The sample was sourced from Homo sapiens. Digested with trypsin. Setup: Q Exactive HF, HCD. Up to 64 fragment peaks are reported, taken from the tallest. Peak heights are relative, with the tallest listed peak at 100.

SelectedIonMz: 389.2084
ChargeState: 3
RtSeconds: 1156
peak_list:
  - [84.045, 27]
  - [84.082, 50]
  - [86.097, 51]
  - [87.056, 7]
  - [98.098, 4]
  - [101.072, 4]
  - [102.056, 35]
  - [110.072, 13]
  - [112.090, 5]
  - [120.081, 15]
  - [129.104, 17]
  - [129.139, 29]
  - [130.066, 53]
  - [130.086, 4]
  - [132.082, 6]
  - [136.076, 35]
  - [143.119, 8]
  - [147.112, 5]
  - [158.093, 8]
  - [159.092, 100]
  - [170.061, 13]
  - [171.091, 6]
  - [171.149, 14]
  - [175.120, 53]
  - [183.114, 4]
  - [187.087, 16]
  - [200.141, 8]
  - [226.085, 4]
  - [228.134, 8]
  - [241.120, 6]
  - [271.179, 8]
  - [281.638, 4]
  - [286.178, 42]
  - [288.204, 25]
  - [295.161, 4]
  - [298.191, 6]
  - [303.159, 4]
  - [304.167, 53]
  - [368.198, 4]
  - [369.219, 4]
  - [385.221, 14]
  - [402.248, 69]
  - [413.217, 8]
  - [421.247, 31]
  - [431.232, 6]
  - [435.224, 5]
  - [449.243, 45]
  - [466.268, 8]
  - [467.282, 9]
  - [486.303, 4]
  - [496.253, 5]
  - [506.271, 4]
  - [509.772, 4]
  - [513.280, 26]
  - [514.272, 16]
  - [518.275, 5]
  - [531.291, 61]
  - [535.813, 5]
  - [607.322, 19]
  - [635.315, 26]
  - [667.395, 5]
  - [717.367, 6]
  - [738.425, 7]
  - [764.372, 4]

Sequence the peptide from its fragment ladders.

In neutral form, the 3+ precursor at m/z 389.2084 has a mass of 1164.603 Da.

Stepping through the y ions from the C-terminus, beginning from water plus a proton (19.018):
y1 175.120: +156.102 = R
y2 288.204: +113.084 = L/I
y3 402.248: +114.044 = N
y4 531.291: +129.043 = E
y5 717.367: +186.076 = W
From: last y ion; to: whole peptide (MH+); difference: 448.24 = a stretch of undetermined residues

The b ions, taken from the N-terminus, build up from a proton (1.007):
b ion 286.178: +285.171 = a stretch of undetermined residues
b ion 449.243: +163.065 = Y
b ion 764.372: +315.129 = a gap consistent with E + W
From the last b ion up to MH+ less water: 383.23 = a stretch of undetermined residues

Reading, N- to C-terminus: {285.171}YWENLR (unresolved stretches are given as masses). Any L could be I.

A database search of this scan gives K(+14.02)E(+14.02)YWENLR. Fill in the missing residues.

- K(+14.02)E(+14.02): calculated 285.169, observed 285.171
Total: 1164.593 Da calculated, 1164.603 Da from the precursor.

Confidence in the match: fairly high, 90%
Annotated peaks:
immonium E-H2O 84.045
immonium L/I 86.097
immonium N 87.056
immonium E 102.056
immonium Y 136.076
y1-NH3 158.093
immonium W 159.092
y1 175.120
int(NL-CO) 200.141
int(NL) 228.134
y2-NH3 271.179
b2 286.178
y2 288.204
y3-NH3 385.221
y3 402.248
a3 421.247
b3-H2O 431.232
b3 449.243
b7(2+) 496.253
y4-H2O 513.280
y4 531.291
y5 717.367
b5 764.372